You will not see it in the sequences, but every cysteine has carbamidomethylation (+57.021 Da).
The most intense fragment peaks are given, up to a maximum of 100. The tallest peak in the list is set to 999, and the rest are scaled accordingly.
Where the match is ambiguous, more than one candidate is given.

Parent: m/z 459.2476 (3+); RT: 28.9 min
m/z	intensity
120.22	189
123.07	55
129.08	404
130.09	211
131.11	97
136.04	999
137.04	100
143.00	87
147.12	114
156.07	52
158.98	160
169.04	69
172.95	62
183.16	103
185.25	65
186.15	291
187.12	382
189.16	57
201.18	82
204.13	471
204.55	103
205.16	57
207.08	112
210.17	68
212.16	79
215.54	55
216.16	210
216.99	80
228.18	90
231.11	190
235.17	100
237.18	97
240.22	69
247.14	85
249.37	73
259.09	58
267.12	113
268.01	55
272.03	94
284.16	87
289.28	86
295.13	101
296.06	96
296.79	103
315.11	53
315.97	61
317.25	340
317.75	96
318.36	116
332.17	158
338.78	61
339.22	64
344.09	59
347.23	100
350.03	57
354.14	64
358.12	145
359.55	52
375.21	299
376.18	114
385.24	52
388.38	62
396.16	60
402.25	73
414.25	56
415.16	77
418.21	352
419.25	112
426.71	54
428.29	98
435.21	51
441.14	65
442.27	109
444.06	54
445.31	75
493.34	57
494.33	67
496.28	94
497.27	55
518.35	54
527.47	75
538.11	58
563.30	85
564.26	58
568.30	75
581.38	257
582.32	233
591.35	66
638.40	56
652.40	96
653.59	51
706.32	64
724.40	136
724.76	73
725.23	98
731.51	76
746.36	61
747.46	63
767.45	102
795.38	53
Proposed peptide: KVFFSDAYTLGK
Estimated probability: 99%
Other contenders: -
Chemical formula: C66H98N14O18; Calculated mass: 1374.7184 Da; Error: +1.9 ppm; Intensity explained: 43%; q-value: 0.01; Protein match: Uncharacterized protein (CHLRE_09g404900v5, A0A2K3DCK1); Observed mass: 1374.721 Da; Stretches of unproven order: K1-V2, F4-S5
What each peak is:
y1 +K: 147.12
y2 +G: 204.13
y3 +L: 317.25
y4 +T: 418.21
y5 +Y: 581.38
y6 +A: 652.40
y7 +D: 767.45
b2 +KV: 228.18
b3 +F: 375.21
b6 +FSD: 724.40
b7 +A: 795.38
y1-H2O: 129.08
y2-H2O: 186.15
y2-NH3: 187.12
y5-H2O: 563.30
b5-H2O: 591.35
a3: 347.23
F immonium: 120.22
Y immonium: 136.04
y4 isotope: 419.25
y6 isotope: 653.59

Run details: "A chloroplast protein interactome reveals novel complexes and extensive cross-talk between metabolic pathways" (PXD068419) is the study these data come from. This sample is of Chlamydomonas reinhardtii origin. Sample details: material: cells; genotype: expressing Venus-3xFLAG-tagged chloroplast protein; treatment: anti-FLAG affinity purification; medium: TP medium, air bubbling, 150 umol photons m-2 s-1 light; extract: FLAG pull-down eluate, in-gel tryptic digest. The enzyme used for digestion was trypsin. The measurements were made on Orbitrap Fusion Lumos. Fragment m/z values are accurate only to about 0.5.